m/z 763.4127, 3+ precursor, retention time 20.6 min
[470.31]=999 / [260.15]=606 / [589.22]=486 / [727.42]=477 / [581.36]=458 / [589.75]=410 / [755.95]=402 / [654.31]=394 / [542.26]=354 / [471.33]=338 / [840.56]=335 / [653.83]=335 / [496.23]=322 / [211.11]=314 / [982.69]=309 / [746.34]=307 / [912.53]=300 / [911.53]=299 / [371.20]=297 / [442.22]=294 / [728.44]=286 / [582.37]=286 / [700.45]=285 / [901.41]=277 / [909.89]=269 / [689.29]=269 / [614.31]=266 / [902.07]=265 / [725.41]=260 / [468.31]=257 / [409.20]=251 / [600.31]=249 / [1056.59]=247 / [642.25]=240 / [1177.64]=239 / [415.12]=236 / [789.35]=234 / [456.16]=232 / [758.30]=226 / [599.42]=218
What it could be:
* AREGKQFSSADEAALKEPIIK [almost certain]
Error: -0.4 ppm; Intensity explained: 61%; Bonds covered: 12 of 20; Source protein: Methylcrotonoyl-CoA carboxylase beta chain, mitochondrial (MCCC2, Q9HCC0); Protein's organism: Homo sapiens; Residues whose order the peaks leave open: A1-K5, Q6-F7, P18-I19, I20-K21
Ion assignments:
[470.31]=999 = y(4)+ / [260.15]=606 = y(2)+ / [589.22]=486 = b(11)++ / [727.42]=477 = y(6)+ / [581.36]=458 = none / [589.75]=410 = none / [755.95]=402 = none / [654.31]=394 = none / [542.26]=354 = b(5)+ / [471.33]=338 = y(4)+ 13C / [840.56]=335 = y(7)+ / [653.83]=335 = b(12)++ / [496.23]=322 = b(9)++ / [211.11]=314 = b(2)-NH3+ / [982.69]=309 = y(9)+ / [746.34]=307 = none / [912.53]=300 = none / [911.53]=299 = y(8)+ / [371.20]=297 = y(10)+++ / [442.22]=294 = none / [728.44]=286 = y(6)+ 13C / [582.37]=286 = none / [700.45]=285 = none / [901.41]=277 = b(17)-NH3++ or b(17)-H2O++ / [909.89]=269 = b(17)++ / [689.29]=269 = b(13)++ / [614.31]=266 = y(11)++ / [902.07]=265 = none / [725.41]=260 = none / [468.31]=257 = none / [409.20]=251 = b(7)++ / [600.31]=249 = none / [1056.59]=247 = none / [642.25]=240 = a(6)+ / [1177.64]=239 = b(11)+ / [415.12]=236 = none / [789.35]=234 = a(7)+ / [456.16]=232 = none / [758.30]=226 = none / [599.42]=218 = y(5)+

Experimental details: Sample organism: Homo sapiens. Streptavidin-agarose affinity purification of biotinylated proteins from one 15 cm dish; on-bead tryptic digestion; LC-MS/MS on LTQ Orbitrap with 45 or 60 min gradients; MaxQuant analysis. Sample details: strain: HEK293A; material: cells; genotype: co-transfected NTD-RRP1B and CTD-PP1g split TurboID; treatment: biotin labeling; time: 4 h biotin labeling; extract: streptavidin affinity purification, on-bead digestion. Proteins were cut into peptides with trypsin. Spectra were recorded on LTQ Orbitrap using HCD fragmentation. Fragment masses are of low resolution, good to about 0.5 m/z.